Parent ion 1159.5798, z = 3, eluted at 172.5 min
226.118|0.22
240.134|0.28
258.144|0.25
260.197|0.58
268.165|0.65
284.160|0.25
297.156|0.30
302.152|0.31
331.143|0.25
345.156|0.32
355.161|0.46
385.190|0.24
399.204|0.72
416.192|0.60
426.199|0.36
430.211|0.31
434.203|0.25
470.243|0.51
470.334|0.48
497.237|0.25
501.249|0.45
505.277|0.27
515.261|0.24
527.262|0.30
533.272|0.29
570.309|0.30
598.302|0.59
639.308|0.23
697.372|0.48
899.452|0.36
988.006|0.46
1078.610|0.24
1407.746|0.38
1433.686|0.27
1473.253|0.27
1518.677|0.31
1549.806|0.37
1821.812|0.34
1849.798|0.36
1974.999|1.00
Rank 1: FGVSAAPAVMAGAVMAAPAGEAAAAEEKTEFDVVLK - 60%; alternatively none of these - 40%
Precursor neutral mass: 3475.718 Da
Peak identities: y2 = 260.197; y9 = 1078.610; y12 = 1407.746; y14 = 1549.806; y19 = 1974.999; y19++ = 988.006; b6 = 533.272; b6-H2O = 515.261; a6 = 505.277; PAG internal = 226.118; AAP internal = 240.134; VSA internal = 258.144; PAV internal = 268.165; APAG internal = 297.156; AVM internal = 302.152; MAGA internal = 331.143; PAGE internal = 355.161; PAVM internal = 399.204; PAGEA internal = 426.199; PAVMA internal = 470.243; PAGEAA internal = 497.237; PAVMAG internal = 527.262

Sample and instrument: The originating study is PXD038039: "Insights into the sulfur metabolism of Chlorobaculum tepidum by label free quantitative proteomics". This sample is of Chlorobaculum tepidum TLS origin. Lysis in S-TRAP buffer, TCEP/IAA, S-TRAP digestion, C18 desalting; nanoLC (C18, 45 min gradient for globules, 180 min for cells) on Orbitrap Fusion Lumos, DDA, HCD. Sample conditions: material: whole cell lysate; time: 20 hours post incubation. Proteins were digested with trypsin. Fragmented using HCD.